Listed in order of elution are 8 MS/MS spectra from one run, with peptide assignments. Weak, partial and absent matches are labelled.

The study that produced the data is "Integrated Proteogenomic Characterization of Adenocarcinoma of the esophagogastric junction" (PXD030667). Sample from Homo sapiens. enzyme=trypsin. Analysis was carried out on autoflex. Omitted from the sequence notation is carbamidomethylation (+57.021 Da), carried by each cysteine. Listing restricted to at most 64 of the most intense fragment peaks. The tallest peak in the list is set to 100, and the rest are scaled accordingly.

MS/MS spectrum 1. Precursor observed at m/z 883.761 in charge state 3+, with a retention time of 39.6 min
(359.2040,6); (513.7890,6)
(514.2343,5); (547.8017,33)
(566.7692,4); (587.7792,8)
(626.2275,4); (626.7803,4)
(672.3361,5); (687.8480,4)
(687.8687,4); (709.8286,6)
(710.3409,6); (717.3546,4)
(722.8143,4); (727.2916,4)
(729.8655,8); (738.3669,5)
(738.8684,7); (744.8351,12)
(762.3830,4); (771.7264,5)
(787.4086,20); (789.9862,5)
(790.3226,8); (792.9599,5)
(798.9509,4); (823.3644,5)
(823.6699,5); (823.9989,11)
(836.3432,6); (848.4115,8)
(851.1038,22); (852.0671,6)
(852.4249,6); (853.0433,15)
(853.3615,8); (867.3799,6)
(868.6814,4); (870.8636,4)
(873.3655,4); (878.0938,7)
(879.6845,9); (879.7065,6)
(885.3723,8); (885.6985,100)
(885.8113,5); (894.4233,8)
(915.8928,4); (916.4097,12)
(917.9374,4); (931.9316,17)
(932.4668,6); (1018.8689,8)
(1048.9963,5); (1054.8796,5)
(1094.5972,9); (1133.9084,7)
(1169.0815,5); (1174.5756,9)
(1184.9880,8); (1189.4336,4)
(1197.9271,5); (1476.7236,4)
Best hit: PSQLQAHT(+79.97)PASQQTPPLPPYASPR
Probability: 25%
Competing matches: PSQLQAHTPASQQT(+79.97)PPLPPYASPR (confidence 25%)
The fragments leave the site open.
What each peak is (first sequence): 359.2040 y3, 787.4086 y7, 1094.5972 y10, 547.8017 y10 2+, 1169.0815 y21 2+, 762.3830 b7, 931.9316 b17 2+, 672.3361 y6-H2O, 851.1038 parent-H3PO4 3+, 878.0938 parent-NH3 3+

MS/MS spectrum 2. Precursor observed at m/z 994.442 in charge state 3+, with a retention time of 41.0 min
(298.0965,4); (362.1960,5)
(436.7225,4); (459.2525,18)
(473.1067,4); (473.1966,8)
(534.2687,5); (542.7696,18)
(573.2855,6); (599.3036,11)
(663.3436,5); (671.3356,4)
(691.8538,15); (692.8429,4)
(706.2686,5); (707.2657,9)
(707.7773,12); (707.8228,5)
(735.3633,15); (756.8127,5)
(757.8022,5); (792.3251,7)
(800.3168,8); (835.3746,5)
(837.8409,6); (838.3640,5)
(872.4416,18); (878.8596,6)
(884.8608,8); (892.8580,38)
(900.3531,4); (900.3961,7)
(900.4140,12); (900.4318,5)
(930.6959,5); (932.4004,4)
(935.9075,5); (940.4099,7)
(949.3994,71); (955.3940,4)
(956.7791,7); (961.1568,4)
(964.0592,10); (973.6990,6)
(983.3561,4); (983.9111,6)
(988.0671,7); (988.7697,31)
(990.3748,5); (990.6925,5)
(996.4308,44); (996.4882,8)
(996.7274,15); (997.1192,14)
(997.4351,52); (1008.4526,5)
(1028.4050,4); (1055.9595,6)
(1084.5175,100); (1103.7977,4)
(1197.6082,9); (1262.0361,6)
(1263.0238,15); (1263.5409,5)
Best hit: KEEGS(+79.97)LSDTEADAVSGQLPDPTTNPSAGK
Probability: 45%
Competing matches: KEEGSLS(+79.97)DTEADAVSGQLPDPTTNPSAGK (confidence 35%); KEEGSLSDT(+79.97)EADAVSGQLPDPTTNPSAGK (confidence 5%)
The fragments leave the site open.
Taxon: Homo sapiens
What each peak is (first sequence): 362.1960 y4, 459.2525 y5, 573.2855 y6, 872.4416 y9, 436.7225 y9 2+, 1084.5175 y11, 542.7696 y11 2+, 1197.6082 y12, 599.3036 y12 2+, 663.3436 y13 2+, 691.8538 y14 2+, 735.3633 y15 2+, 707.2657 b13 2+, 756.8127 b14 2+, 800.3168 b15 2+, 892.8580 b17 2+, 949.3994 b18 2+, 1262.0361 b24 2+, 706.2686 b6-H2O, 707.8228 b14-H3PO4 2+, 900.4140 b18-H3PO4 2+, 940.4099 b18-H2O 2+, 988.7697 parent-NH3 3+

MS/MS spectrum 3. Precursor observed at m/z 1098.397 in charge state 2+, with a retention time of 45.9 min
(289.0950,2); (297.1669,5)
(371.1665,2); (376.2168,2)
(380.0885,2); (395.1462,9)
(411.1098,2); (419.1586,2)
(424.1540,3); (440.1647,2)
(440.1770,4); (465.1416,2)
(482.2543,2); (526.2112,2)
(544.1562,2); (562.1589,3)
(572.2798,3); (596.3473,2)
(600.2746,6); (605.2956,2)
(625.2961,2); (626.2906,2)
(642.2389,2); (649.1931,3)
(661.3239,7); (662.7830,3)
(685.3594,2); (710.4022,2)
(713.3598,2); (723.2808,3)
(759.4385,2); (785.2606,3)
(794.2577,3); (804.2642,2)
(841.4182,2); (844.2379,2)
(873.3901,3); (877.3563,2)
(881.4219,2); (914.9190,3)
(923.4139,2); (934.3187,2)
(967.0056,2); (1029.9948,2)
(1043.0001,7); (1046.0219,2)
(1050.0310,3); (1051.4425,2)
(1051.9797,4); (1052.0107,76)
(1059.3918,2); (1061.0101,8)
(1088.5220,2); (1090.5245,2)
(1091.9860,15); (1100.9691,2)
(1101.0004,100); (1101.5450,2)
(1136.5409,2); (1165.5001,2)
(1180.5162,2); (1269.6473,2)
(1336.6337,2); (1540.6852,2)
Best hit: LHYDAICQYMGPS(+79.97)DTDDD
Probability: 75%
Competing matches: LHYDAICQYMGPSDT(+79.97)DDD (confidence 10%); LHYDAICQY(+79.97)MGPSDTDDD (confidence 5%)
The fragments leave the site open.
Taxon: Homo sapiens
What each peak is (first sequence): 465.1416 y4, 600.2746 b5, 713.3598 b6, 873.3901 b7, 562.1589 y5-H2O, 649.1931 y6-H3PO4, 934.3187 y9-H3PO4, 572.2798 a5

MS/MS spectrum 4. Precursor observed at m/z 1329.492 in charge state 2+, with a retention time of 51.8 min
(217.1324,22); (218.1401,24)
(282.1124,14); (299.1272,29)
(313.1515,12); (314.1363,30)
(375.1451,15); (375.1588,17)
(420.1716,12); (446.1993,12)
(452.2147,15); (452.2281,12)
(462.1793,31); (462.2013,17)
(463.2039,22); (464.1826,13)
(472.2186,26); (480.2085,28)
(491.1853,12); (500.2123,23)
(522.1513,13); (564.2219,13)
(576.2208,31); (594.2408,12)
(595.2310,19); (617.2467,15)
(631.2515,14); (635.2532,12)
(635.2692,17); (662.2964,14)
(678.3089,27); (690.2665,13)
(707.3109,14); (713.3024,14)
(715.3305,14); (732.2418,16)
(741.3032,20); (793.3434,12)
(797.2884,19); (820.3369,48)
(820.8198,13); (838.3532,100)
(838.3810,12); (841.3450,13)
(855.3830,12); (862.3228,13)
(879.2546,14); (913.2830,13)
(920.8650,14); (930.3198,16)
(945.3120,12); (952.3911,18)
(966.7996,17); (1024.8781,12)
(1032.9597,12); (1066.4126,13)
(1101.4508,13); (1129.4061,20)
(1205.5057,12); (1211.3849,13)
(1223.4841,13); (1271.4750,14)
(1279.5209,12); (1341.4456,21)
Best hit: TQSYPTDWS(+79.97)DDESNNPFSSTDAN
Probability: 45%
Competing matches: TQSYPTDWSDDES(+79.97)NNPFSSTDAN (confidence 40%)
The fragments leave the site open.
Taxon: Homo sapiens
What each peak is (first sequence): 420.1716 y4, 594.2408 y6, 741.3032 y7, 838.3532 y8, 952.3911 y9, 480.2085 b4, 678.3089 b6, 793.3434 b7, 576.2208 y6-H2O, 820.3369 y8-H2O, 462.2013 b4-H2O, 452.2147 a4, 314.1363 PTD internal, 446.1993 NPFS internal, 500.2123 PTDW internal, 635.2692 PFSSTD internal

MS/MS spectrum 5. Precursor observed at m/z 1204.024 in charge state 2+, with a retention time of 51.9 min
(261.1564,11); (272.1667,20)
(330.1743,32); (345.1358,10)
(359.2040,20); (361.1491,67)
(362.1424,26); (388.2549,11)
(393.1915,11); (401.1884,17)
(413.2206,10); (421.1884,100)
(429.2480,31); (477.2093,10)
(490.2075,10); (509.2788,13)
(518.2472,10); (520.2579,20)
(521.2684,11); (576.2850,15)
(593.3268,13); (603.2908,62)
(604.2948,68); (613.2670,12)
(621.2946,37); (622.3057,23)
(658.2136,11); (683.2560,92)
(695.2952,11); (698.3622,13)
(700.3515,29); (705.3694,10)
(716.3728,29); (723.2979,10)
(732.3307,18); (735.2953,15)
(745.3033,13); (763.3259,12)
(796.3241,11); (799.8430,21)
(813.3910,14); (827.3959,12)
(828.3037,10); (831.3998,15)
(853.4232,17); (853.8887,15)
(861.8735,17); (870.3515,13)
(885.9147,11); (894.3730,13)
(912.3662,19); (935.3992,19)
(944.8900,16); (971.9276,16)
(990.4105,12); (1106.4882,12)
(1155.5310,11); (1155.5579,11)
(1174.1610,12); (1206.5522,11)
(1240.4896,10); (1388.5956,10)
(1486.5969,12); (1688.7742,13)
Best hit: FICVTPTTCSNT(+79.97)IDLPM(+15.99)SPR as its M+1 isotope
Probability: 40%
Competing matches: FICVTPTTCSNTIDLPM(+15.99)S(+79.97)PR as its M+1 isotope (confidence 25%); FICVTPTTCS(+79.97)NTIDLPM(+15.99)SPR as its M+1 isotope (confidence 25%)
The fragments leave the site open.
Taxon: Homo sapiens
What each peak is (first sequence): 272.1667 y2, 359.2040 y3, 603.2908 y5, 716.3728 y6, 831.3998 y7, 1486.5969 y12, 261.1564 b2, 421.1884 b3, 520.2579 b4, 621.2946 b5, 698.3622 y6-H2O, 813.3910 y7-H2O, 735.2953 y12-NH3 2+, 935.3992 y16-NH3 2+, 700.3515 b6-H2O, 393.1915 a3, 604.2948 y5 M+1

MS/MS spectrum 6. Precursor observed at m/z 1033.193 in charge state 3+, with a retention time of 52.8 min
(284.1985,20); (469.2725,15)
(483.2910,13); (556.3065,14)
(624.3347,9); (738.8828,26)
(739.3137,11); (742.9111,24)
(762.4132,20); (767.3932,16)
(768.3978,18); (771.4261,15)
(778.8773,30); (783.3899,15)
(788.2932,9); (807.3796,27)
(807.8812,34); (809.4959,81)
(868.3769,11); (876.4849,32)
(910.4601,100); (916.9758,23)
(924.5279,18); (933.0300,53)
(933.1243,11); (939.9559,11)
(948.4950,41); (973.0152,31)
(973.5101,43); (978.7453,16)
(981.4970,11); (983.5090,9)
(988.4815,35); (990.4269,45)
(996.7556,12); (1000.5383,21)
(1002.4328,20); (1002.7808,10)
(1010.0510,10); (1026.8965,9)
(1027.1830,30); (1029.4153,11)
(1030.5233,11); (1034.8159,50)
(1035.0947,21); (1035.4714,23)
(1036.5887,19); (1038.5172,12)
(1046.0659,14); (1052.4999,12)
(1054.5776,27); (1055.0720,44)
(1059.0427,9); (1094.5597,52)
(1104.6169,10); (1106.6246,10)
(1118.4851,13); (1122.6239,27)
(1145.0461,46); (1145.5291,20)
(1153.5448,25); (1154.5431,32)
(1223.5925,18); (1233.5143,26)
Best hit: GLLAQGLRPESPPPAGPLLN(+0.98)GAPAGES(+79.97)PQPK
Probability: 90%
Competing matches: none in contention
Theoretical neutral mass: 3096.5645 Da
Explained intensity: 48%
Backbone bonds with an ion: 12 of 30
Taxon: Homo sapiens
Stretches of unproven order: G1-L3, A4-Q5, G6-R8, P9-S11, P13-A15, P17-L18, G21-A22, P23-S27, P28-K31
What each peak is: 469.2725 y4, 990.4269 y9, 1118.4851 y11, 1233.5143 y12, 778.8773 y15 2+, 807.3796 y16 2+, 939.9559 y19 2+, 988.4815 y20 2+, 1145.0461 y23 2+, 284.1985 b3, 483.2910 b5, 809.4959 b8, 1122.6239 b11, 742.9111 b15 2+, 771.4261 b16 2+, 876.4849 b18 2+, 933.0300 b19 2+, 1054.5776 b22 2+, 1104.6169 b11-H2O, 762.4132 b16-H2O 2+, 924.5279 b19-NH3 2+, 1010.0510 b21-H2O 2+, 1046.0659 b22-NH3 2+, 1000.5383 parent-H3PO4 3+, 1027.1830 parent-H2O 3+, 807.8812 y16 2+ M+1, 1055.0720 b22 2+ M+1

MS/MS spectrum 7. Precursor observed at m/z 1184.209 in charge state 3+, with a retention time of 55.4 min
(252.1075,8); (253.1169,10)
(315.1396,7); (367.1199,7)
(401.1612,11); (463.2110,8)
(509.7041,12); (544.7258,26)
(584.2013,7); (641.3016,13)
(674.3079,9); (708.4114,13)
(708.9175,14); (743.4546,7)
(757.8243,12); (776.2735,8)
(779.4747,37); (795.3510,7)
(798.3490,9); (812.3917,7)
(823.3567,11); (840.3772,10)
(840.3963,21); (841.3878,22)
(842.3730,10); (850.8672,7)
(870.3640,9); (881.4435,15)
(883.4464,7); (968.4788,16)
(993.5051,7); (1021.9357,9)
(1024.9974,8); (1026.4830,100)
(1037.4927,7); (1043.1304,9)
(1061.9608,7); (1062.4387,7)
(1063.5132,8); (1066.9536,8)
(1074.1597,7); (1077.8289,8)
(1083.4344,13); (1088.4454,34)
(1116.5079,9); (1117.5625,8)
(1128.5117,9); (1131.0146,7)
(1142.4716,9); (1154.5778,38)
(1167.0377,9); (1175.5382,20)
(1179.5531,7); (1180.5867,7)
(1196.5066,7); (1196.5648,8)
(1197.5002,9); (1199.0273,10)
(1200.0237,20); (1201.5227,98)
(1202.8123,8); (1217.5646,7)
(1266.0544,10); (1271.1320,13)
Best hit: HNLFEDNM(+15.99)ALPSESVSS(+79.97)LTDLKPPTGSNQASPA
Probability: 25%
Competing matches: HNLFEDNM(+15.99)ALPSESVS(+79.97)SLTDLKPPTGSNQASPA (confidence 25%); HNLFEDNM(+15.99)ALPSES(+79.97)VSSLTDLKPPTGSNQASPA (confidence 20%); HNLFEDNM(+15.99)ALPSESVSSLT(+79.97)DLKPPTGSNQASPA (confidence 15%)
The fragments leave the site open.
Taxon: Homo sapiens
What each peak is (first sequence): 674.3079 y7, 1026.4830 y11, 1154.5778 y12, 1175.5382 y23 2+, 252.1075 b2, 641.3016 b5, 870.3640 b7, 1088.4454 b9, 544.7258 b9 2+, 1201.5227 b10, 757.8243 b13 2+, 850.8672 b15 2+, 1142.4716 b20 2+, 1199.0273 b21 2+, 1167.0377 y23-NH3 2+, 842.3730 b15-NH3 2+

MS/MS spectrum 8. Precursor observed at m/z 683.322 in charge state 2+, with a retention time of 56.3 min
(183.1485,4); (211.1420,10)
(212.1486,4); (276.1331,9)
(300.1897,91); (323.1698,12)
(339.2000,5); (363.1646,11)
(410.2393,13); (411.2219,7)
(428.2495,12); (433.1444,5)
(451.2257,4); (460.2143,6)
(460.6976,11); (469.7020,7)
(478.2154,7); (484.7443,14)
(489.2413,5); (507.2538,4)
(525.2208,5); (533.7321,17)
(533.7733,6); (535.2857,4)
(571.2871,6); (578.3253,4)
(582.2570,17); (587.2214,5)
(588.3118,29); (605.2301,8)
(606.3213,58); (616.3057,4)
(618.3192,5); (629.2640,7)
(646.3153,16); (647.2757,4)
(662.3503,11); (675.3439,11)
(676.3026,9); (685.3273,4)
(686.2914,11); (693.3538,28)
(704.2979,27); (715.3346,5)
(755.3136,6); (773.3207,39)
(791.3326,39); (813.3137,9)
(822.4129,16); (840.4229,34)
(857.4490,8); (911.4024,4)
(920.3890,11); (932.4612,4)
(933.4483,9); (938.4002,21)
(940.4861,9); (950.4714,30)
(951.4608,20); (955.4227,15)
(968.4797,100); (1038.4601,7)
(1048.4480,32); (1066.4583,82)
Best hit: GPVS(+79.97)PSVSFQPLA
Probability: 95%
Competing matches: none in contention
Theoretical neutral mass: 1364.6377 Da
Explained intensity: 70%
Backbone bonds with an ion: 5 of 12
Taxon: Homo sapiens
Stretches of unproven order: G1-S6, P11-A13
What each peak is: 300.1897 y3, 428.2495 y4, 662.3503 y6, 605.2301 b6, 704.2979 b7, 791.3326 b8, 938.4002 b9, 1066.4583 b10, 410.2393 y4-H2O, 411.2219 y4-NH3, 323.1698 b4-H3PO4, 507.2538 b6-H3PO4, 587.2214 b6-H2O, 606.3213 b7-H3PO4, 686.2914 b7-H2O, 693.3538 b8-H3PO4, 773.3207 b8-H2O, 840.4229 b9-H3PO4, 920.3890 b9-H2O, 968.4797 b10-H3PO4, 1048.4480 b10-H2O, 676.3026 a7, 1038.4601 a10, 183.1485 PL-CO internal, 211.1420 PL internal, 276.1331 FQ internal, 339.2000 QPL internal, 363.1646 SFQ internal, 460.2143 SFQP internal, 646.3153 PSVSFQ internal, 647.2757 PVS(+79.97)PSV internal